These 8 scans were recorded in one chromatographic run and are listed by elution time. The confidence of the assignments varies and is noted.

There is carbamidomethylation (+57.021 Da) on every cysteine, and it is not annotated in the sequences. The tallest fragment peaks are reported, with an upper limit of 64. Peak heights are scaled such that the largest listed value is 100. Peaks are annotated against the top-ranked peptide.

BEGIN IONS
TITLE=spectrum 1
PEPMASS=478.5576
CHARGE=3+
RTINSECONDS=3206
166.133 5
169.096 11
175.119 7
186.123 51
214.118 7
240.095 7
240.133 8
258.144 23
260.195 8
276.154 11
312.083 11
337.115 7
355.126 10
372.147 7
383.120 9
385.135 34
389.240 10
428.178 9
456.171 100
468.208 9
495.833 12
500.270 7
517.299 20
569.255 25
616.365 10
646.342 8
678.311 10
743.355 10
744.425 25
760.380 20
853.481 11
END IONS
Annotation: nothing assigned
Match: no reliable match

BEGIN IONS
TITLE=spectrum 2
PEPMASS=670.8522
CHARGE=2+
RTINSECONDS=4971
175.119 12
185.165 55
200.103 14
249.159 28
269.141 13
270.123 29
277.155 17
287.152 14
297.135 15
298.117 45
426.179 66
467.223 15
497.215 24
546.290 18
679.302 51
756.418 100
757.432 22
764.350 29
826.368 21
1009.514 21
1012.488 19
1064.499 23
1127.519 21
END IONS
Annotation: nothing assigned
Match: no confident match

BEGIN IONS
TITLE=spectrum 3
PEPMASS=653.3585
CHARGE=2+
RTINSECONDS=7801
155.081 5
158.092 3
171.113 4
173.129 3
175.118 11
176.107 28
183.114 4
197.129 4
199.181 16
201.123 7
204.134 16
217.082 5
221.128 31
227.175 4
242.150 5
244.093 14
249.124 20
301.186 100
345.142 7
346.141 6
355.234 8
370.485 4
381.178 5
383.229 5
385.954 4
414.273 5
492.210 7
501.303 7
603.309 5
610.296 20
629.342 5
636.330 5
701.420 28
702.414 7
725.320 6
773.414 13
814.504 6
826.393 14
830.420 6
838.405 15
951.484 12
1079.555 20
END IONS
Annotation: 204.134 y2, 301.186 y3, 414.273 y4, 501.303 y5, 701.420 y7, 814.504 y8, 249.124 b2, 492.210 b4, 346.141 b3-H2O, 221.128 a2, 155.081 int(PG), 173.129 int(IS-CO), 183.114 int(IS-H2O), 201.123 int(IS), 217.082 int(TD), 242.150 int(QI), 244.093 int(DQ), 345.142 int(TDQ)
Match: FTDQISISLPGK (prob. 0.90)
Formula: C59H96N14O19 | Residues the ladder does not order: F1-T2, D3-Q4, S6-I7, G11-K12

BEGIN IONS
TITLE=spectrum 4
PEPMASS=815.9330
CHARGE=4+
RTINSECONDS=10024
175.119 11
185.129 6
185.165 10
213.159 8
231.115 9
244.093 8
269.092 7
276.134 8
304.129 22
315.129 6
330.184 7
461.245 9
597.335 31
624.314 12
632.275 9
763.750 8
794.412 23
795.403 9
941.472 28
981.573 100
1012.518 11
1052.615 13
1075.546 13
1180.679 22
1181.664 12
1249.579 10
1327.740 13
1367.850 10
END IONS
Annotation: nothing assigned
Match: not identified

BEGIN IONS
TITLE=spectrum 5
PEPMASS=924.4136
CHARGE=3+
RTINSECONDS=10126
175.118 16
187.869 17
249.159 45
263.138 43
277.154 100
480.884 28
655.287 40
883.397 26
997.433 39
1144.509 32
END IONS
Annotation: 655.287 y6, 883.397 y8, 997.433 y9, 1144.509 y10, 277.154 b2, 249.159 a2
Match: YLIGDDEHGWGEGVVFNVEGGCYAK (prob. 0.60)

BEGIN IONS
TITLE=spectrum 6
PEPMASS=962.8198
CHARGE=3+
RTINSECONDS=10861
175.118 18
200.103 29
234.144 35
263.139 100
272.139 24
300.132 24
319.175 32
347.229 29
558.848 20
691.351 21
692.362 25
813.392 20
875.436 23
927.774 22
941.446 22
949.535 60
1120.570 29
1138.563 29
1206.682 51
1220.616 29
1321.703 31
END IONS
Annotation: nothing assigned
Match: unassigned

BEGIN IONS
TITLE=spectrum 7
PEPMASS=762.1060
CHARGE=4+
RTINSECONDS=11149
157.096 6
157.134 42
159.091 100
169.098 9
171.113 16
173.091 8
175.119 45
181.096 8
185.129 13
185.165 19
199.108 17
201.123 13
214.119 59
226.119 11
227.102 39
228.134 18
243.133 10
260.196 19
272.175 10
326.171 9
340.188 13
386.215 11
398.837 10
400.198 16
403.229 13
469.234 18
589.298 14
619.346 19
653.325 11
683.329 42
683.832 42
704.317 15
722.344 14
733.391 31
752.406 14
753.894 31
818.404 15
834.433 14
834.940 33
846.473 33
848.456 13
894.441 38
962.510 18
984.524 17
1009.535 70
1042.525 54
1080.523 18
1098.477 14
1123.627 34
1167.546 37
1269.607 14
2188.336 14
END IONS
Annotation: nothing assigned
Match: not identified
Some peaks fit a peptide that may have been co-isolated: VNWLYINPEVFK (2+), giving 214.119 b2, 400.198 b3, 619.346 y5, 733.391 y6, 846.473 y7, 1009.535 y8

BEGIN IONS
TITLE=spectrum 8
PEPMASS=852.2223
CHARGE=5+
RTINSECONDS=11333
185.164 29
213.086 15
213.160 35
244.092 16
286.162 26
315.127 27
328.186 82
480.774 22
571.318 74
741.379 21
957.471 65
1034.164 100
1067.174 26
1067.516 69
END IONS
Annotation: nothing assigned
Match: unidentified

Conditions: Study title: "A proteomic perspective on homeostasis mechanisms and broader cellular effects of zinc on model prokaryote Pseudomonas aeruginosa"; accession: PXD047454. The sample was prepared from Pseudomonas aeruginosa PAO1. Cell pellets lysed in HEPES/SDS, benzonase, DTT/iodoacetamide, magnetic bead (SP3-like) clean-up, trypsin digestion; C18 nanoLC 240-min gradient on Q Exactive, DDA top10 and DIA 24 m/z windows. Conditions of this sample: material: cells; medium: M9 minimal medium; time: 16 h (mid-log phase). The digesting enzyme was trypsin. Instrument: Q Exactive.